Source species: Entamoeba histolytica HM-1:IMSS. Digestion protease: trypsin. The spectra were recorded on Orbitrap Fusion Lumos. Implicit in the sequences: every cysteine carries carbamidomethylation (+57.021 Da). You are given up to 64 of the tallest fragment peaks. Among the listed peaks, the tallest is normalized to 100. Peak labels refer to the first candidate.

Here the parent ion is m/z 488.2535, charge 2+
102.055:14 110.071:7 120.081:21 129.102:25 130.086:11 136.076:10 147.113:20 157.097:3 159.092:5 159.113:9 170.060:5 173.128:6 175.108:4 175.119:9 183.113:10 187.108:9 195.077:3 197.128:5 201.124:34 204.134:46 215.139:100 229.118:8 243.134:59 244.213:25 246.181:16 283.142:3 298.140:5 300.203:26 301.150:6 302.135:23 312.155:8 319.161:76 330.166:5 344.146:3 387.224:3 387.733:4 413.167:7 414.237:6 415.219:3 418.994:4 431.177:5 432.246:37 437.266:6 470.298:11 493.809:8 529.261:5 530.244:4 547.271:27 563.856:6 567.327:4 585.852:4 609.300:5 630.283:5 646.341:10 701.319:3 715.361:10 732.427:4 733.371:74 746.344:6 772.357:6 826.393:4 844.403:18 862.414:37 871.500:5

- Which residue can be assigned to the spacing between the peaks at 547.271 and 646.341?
  Difference 99.070, in line with valine (V) (residue mass 99.068).

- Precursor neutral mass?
  (m/z − 1.00728) × 2 = 974.492 Da.

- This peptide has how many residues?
  Peptide length = 9 residues.

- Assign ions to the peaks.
  147.113 y1; 204.134 y2; 319.161 y3; 432.246 y4; 547.271 y5; 646.341 y6; 733.371 y7; 862.414 y8; 243.134 b2; 330.166 b3; 129.102 y1-H2O; 130.086 y1-NH3; 187.108 y2-NH3; 301.150 y3-H2O; 302.135 y3-NH3; 414.237 y4-H2O; 415.219 y4-NH3; 529.261 y5-H2O; 530.244 y5-NH3; 715.361 y7-H2O; 844.403 y8-H2O; 312.155 b3-H2O; 215.139 a2; 201.124 DI-CO internal; 229.118 DI internal; 344.146 DIN[Deamidated] internal; 431.177 ESVD internal; 102.055 E immonium

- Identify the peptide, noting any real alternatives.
  * IESVDIN[Deamidated]GK, 0.99